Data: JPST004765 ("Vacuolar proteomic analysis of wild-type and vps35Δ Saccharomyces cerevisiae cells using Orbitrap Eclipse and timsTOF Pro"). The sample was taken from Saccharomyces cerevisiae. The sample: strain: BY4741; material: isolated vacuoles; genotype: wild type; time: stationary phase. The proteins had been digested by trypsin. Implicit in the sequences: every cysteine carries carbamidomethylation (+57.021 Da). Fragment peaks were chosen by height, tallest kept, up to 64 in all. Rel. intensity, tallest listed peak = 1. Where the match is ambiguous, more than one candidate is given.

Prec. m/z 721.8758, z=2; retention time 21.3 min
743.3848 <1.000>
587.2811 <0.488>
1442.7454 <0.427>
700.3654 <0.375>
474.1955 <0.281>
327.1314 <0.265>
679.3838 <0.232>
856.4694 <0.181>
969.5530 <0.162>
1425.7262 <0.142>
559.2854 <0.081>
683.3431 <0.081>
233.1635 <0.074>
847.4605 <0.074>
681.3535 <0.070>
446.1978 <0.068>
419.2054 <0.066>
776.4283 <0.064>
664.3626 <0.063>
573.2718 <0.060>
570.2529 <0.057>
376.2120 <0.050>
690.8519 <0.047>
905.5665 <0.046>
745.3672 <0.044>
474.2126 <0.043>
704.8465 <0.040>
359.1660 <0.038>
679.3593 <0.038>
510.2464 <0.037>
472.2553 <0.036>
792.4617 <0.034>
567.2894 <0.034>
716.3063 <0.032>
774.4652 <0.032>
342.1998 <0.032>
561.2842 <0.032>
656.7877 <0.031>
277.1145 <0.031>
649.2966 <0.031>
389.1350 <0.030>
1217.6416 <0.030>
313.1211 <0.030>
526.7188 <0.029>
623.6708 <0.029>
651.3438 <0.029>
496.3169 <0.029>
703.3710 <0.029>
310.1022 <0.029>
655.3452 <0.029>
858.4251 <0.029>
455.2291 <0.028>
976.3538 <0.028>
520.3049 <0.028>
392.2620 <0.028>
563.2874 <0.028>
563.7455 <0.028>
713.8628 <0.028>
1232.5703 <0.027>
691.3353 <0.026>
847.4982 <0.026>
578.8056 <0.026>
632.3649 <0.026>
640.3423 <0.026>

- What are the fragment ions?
  419.2054 y3
743.3848 y6
856.4694 y7
969.5530 y8
664.3626 y11(2+)
327.1314 b3
474.1955 b4
587.2811 b5
700.3654 b6
679.3838 y6-64
632.3649 y11-64(2+)
310.1022 b3-17
570.2529 b5-17
683.3431 b6-17
559.2854 a5
1442.7454 precursor
472.2553 PNFL internal

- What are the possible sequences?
  DPNFLLPNLPM(ox)R
Posterior probability: 99%

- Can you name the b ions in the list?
  b3, b4, b5 and b6.

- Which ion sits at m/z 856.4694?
  m/z 856.4694, ion y7, the last 7 residues (LPNLPMR), charge 1+.